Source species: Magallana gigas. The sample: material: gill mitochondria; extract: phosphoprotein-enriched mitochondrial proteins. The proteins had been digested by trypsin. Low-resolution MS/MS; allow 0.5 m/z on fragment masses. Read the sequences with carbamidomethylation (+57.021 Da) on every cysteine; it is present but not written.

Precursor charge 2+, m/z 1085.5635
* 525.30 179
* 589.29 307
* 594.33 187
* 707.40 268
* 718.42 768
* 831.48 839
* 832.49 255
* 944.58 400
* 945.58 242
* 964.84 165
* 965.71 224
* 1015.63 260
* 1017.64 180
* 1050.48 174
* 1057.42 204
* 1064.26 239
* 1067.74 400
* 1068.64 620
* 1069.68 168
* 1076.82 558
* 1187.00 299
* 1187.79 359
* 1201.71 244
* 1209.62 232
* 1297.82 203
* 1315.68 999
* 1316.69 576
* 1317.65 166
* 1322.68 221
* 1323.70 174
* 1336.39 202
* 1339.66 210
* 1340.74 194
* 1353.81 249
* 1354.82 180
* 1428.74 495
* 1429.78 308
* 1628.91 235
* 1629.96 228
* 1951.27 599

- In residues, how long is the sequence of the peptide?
  21 residues.

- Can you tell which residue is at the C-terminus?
  Lysine (K)

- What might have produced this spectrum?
  QLAGGDSLINDAAIIEWANAK, confident

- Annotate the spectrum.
  y5+ at 589.29 | y6+ at 718.42 | y7+ at 831.48 | y8+ at 944.58 | y9+ at 1015.63 | y11+ at 1201.71 | y12+ at 1315.68 | y13+ at 1428.74 | y15+ at 1628.91 | b14+ at 1339.66 | b6-NH3+ at 525.30 | b13-NH3+ at 1209.62 | b14-NH3+ at 1322.68 | precursor-H2O++ at 1076.82 | y7+ isotope at 832.49 | y8+ isotope at 945.58 | y12+ isotope at 1316.69 | b14-NH3+ isotope at 1323.70 | b14+ isotope at 1340.74 | y13+ isotope at 1429.78 | y15+ isotope at 1629.96

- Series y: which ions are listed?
  y5, y6, y7, y8, y9, y11, y12, y13 and y15.

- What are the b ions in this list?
  b14.

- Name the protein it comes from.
  Plastin-3 (CGI_10020447, K1R2D6), residues 398 to 418; the same sequence is also encoded elsewhere (other genes: 5).